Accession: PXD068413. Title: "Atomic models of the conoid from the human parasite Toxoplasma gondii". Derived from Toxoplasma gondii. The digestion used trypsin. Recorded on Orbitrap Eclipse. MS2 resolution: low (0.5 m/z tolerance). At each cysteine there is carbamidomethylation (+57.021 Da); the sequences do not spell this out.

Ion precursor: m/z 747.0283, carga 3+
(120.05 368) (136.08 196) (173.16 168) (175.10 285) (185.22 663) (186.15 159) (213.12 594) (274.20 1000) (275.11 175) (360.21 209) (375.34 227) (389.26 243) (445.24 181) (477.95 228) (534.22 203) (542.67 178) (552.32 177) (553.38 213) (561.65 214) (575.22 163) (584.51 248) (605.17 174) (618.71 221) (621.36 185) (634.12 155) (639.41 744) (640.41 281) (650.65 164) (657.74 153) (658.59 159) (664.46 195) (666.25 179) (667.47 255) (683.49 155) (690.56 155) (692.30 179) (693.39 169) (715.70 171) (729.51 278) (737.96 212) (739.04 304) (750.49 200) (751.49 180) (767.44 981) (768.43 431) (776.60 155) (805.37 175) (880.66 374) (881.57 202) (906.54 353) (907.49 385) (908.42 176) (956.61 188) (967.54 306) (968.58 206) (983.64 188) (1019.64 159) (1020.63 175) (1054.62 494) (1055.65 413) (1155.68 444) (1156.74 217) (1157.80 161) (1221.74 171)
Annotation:
mz,ion
120.05,imm(F)
136.08,imm(Y)
175.10,y1+
185.22,a2+
213.12,b2+
274.20,y2+
360.21,b3+
389.26,y3+
542.67,b10++
552.32,y4+
584.51,b11-H2O++
621.36,y5-H2O+
639.41,y5+
640.41,y5+ iso1
664.46,y12++
737.96,y13++
767.44,y6+
768.43,y6+ iso1
880.66,y7+
881.57,y7+ iso1
967.54,y8+
968.58,y8+ iso1
983.64,b18++ or b9+
1054.62,y9+
1055.65,y9+ iso1
1155.68,y10+
1156.74,y10+ iso1
Peptide call: LVFNGFSM[+15.9949]ATTSSLQSYDVR
Confidence in the match: 99%
Runners-up: none
Chemical formula: C98H151N25O33S
Precursor mass error: +0.2 ppm
Matched intensity: 58%
Backbone bonds with an ion: 14 of 19
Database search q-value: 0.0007
From protein: Ubiquitin-like domain-containing protein (TGME49_278780, S8ESJ2)
Protein positions: 197-216
Protein's organism: Toxoplasma gondii
Observed mass: 2238.063 Da